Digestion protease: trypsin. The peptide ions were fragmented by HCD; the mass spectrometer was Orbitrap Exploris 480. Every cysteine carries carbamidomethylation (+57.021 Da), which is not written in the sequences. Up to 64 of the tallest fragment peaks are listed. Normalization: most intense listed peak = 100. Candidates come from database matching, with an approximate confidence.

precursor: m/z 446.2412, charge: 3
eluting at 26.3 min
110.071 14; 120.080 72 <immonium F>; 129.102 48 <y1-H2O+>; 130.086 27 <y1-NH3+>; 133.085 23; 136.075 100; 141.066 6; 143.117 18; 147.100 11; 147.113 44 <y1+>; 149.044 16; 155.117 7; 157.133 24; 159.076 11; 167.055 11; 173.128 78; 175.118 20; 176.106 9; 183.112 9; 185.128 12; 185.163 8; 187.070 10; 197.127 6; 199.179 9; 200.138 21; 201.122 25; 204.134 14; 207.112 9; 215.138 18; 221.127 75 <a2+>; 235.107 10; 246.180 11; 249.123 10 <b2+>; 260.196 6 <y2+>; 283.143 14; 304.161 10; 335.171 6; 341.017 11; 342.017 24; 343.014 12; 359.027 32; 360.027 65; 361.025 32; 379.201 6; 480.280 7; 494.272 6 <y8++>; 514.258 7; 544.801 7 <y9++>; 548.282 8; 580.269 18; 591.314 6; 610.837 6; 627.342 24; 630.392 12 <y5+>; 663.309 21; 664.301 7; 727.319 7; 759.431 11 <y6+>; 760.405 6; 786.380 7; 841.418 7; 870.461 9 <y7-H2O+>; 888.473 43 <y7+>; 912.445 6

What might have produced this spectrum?
TFTVEEDRVLK (confident, 99%)

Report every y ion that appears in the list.
y1, y2, y5, y6, y7, y8 and y9.